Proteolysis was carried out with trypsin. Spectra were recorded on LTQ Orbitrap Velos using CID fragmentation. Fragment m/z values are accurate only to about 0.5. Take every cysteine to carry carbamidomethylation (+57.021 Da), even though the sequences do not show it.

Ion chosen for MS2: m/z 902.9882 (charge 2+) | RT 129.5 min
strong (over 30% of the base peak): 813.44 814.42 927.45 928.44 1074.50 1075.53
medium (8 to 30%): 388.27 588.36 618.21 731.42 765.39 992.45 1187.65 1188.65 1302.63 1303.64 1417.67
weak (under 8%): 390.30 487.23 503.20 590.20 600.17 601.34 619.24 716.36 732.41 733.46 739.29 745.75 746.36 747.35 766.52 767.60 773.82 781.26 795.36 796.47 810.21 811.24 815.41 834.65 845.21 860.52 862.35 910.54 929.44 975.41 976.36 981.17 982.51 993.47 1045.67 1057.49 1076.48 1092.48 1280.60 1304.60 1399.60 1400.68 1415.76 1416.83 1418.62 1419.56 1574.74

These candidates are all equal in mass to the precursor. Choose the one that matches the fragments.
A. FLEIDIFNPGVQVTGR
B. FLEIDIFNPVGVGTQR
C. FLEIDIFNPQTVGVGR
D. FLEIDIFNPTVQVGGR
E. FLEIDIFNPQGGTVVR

Option C. b and y ions matched in the spectrum: 12 for A, 13 for B, 16 for C, 14 for D and 13 for E.

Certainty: 99%
Annotation:
| m/z | ion |
|---|---|
| 388.27 | y4 |
| 390.30 | b3 |
| 487.23 | y5 |
| 503.20 | b4 |
| 588.36 | y6 |
| 590.20 | a5 |
| 600.17 | b5-H2O |
| 618.21 | b5 |
| 619.24 | b5 isotope |
| 716.36 | y7 |
| 731.42 | b6 |
| 795.36 | y8-H2O |
| 813.44 | y8 |
| 814.42 | y8 isotope |
| 860.52 | b7-H2O |
| 927.45 | y9 |
| 928.44 | y9 isotope |
| 975.41 | b8-NH3 |
| 976.36 | b8-NH3 isotope |
| 992.45 | b8 |
| 993.47 | b8 isotope |
| 1057.49 | y10-NH3 |
| 1074.50 | y10 |
| 1075.53 | y10 isotope |
| 1187.65 | y11 |
| 1188.65 | y11 isotope |
| 1302.63 | y12 |
| 1303.64 | y12 isotope |
| 1399.60 | b12-H2O |
| 1415.76 | y13 |
| 1417.67 | b12 |
| 1418.62 | b12 isotope |